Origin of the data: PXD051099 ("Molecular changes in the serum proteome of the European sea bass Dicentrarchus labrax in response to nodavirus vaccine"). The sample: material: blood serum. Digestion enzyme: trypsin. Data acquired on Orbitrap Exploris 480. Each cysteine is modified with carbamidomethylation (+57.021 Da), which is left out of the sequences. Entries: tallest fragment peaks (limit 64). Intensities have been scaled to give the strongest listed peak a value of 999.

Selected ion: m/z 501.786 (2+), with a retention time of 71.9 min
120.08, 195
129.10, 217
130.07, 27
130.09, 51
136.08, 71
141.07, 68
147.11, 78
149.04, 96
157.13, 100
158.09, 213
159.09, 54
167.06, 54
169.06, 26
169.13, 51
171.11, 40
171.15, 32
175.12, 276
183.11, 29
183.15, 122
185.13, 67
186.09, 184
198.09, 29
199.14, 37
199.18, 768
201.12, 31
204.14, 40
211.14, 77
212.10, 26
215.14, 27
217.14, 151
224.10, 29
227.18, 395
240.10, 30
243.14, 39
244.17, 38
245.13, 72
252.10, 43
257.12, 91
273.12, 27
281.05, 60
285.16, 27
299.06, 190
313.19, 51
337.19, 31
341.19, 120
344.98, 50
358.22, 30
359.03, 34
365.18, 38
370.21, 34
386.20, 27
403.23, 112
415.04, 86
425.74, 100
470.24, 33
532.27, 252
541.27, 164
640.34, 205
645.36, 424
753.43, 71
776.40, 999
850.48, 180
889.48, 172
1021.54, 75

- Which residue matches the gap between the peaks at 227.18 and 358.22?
  The interval measures 131.04 and matches methionine (M), residue mass 131.04.

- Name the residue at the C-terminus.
  Arginine, symbol R.

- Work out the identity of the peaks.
  y1+ +R: 175.12
y3+ +LD: 403.23
y4+ +E: 532.27
y5+ +L: 645.36
y6+ +M: 776.40
y7+ +L: 889.48
b2+ +LL: 227.18
b3+ +M: 358.22
y1-NH3+: 158.09
y2-NH3+: 273.12
y3-NH3+: 386.20
a2+: 199.18
internal LE-CO: 215.14
internal LM-CO: 217.14
internal LE: 243.14
internal LM: 245.13

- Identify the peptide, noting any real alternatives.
  LLMLELDR
P(correct): 0.99
Other candidates: none

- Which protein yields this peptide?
  ferroxidase (f5, A0A8C4P120), residues 962 to 969.

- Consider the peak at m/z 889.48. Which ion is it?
  The signal at m/z 889.48 is annotated y7+: the last 7 residues (LMLELDR), charge 1+.

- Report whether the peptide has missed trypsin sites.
  Zero missed sites.

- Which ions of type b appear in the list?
  b2 and b3.